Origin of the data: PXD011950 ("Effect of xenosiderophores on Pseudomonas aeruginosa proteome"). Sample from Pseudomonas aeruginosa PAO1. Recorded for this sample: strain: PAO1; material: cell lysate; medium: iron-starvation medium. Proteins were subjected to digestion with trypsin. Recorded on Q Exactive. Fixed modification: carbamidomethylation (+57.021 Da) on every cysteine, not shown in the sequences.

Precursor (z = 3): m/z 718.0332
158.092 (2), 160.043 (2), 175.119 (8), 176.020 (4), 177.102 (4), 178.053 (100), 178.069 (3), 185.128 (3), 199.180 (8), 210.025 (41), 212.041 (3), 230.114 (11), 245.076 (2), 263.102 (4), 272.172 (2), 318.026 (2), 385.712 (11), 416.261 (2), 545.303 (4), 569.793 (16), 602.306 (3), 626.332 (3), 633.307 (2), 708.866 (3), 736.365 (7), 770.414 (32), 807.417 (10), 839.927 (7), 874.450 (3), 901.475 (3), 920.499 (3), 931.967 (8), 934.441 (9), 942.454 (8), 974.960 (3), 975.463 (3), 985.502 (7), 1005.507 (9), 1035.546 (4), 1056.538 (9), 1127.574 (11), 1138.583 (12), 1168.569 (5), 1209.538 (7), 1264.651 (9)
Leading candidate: AAFDELQLHAASQPQEVAAR
Match confidence: 99%
Close rivals: none
Elemental formula: C93H146N28O31
Mass error: +3.2 ppm
Cleavages seen: 11 of 19
Taxon: Pseudomonas aeruginosa
Precursor neutral mass: 2151.078 Da
Residues the ladder does not order: E5-L8, S12-Q13, P14-Q15, V17-A19
Identified fragments:
ion	m/z
y1-NH3	158.092
y1	175.119
int AAS	230.114
y7++	385.712
y4	416.261
y5	545.303
y7	770.414
y16++	874.450
y17++	931.967
y9	985.502
y18++	1005.507
y10	1056.538
y11	1127.574
y12	1264.651